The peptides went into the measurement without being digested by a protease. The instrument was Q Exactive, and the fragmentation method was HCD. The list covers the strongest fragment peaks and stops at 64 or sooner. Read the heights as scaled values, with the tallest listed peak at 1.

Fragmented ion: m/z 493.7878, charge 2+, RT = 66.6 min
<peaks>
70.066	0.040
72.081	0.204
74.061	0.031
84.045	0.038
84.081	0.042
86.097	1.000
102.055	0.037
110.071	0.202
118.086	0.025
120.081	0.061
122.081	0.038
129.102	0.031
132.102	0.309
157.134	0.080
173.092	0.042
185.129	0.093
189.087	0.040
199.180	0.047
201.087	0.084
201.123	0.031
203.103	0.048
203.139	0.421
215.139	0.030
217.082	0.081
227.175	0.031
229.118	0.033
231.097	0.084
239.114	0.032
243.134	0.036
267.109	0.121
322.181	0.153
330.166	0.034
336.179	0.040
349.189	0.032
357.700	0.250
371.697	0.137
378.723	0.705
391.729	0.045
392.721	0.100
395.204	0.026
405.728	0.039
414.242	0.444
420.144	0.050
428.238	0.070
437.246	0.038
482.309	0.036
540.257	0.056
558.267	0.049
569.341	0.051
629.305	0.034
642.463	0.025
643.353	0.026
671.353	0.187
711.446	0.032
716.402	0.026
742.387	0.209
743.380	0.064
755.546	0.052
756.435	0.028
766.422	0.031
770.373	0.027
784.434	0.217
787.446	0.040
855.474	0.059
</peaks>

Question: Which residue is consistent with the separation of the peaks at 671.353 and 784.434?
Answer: The interval measures 113.081 and matches leucine or isoleucine (L/I), residue mass 113.084.

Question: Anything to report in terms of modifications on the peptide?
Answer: No modification to report.

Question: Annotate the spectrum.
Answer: imm E-H2O = 84.045, imm K-NH3 = 84.081, imm L/I = 86.097, imm E = 102.055, imm H = 110.071, y(1)+ = 132.102, y(2)-H2O+ = 185.129, int. LI-CO = 199.180, y(2)+ = 203.139, int. LI = 227.175, a(2)+ = 239.114, b(2)+ = 267.109, b(5)++ = 336.179, b(6)++ = 392.721, b(3)+ = 395.204, b(7)++ = 428.238, b(4)-H2O+ = 540.257, b(4)+ = 558.267, a(5)+ = 643.353, b(5)+ = 671.353, b(6)-H2O+ = 766.422, b(6)+ = 784.434, b(7)+ = 855.474

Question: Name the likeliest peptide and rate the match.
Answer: HEKYLIAL, 99%